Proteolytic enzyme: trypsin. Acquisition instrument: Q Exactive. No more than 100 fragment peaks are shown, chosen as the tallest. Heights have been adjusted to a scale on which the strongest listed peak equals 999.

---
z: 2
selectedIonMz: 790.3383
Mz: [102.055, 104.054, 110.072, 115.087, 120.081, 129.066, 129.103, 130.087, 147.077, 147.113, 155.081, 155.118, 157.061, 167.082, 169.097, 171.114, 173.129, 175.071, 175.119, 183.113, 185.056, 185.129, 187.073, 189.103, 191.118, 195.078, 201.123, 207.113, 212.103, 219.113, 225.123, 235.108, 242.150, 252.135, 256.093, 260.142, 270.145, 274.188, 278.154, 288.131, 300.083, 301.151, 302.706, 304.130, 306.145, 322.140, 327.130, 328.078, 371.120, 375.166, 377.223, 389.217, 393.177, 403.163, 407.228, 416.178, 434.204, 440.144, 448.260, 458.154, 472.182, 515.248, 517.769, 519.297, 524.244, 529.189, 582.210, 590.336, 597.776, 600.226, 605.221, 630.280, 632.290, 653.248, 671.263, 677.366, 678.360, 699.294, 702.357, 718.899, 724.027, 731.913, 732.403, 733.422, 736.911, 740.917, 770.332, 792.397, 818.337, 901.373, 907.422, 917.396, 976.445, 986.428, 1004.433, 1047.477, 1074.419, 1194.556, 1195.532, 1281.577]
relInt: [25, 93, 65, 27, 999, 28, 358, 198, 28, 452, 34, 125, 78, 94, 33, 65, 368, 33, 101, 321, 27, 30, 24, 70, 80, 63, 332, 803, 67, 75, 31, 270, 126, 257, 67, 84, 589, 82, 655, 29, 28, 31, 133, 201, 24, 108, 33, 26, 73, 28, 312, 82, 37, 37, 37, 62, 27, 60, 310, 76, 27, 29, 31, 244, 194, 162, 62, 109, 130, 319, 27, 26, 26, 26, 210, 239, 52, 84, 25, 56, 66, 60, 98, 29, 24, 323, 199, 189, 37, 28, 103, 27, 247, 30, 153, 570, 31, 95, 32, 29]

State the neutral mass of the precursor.
Taking the proton mass 1.00728 off the m/z and then multiplying by 2 gives 1578.662 Da.

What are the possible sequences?
LSSFAS(ph)DDSAAAVMK, 99%

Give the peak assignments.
{"120.081": "Imm-F", "207.113": "internal-SF-CO", "278.154": "y2", "270.145": "b3-H2O", "1047.477": "y11-H3PO4", "147.113": "y1", "173.129": "a2", "129.103": "y1-H2O", "201.123": "b2", "183.113": "b2-H2O", "377.223": "y3", "448.260": "y4", "235.108": "internal-SF", "976.445": "y10-H3PO4", "519.297": "y5", "677.366": "y7", "304.130": "internal-SSF-H2O", "130.087": "y1-NH3", "524.244": "y11-H3PO4 2+", "792.397": "y8", "597.776": "y12-H3PO4 2+", "242.150": "internal-AAV", "590.336": "y6", "322.140": "internal-SSF", "907.422": "y9", "1194.556": "y12-H3PO4", "104.054": "Imm-M", "260.142": "y2-H2O", "191.118": "internal-FA-CO", "157.061": "internal-SS-H2O", "219.113": "internal-FA", "171.114": "internal-AV", "393.177": "internal-SSFA", "175.071": "internal-SS", "301.151": "internal-SAAA", "1074.419": "y10", "1281.577": "y13-H3PO4", "147.077": "internal-SS-CO", "306.145": "internal-SFA"}

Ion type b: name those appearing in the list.
b2.

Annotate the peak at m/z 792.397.
The ion y8 accounts for m/z 792.397: the last 8 residues (DSAAAVMK), charge 1+.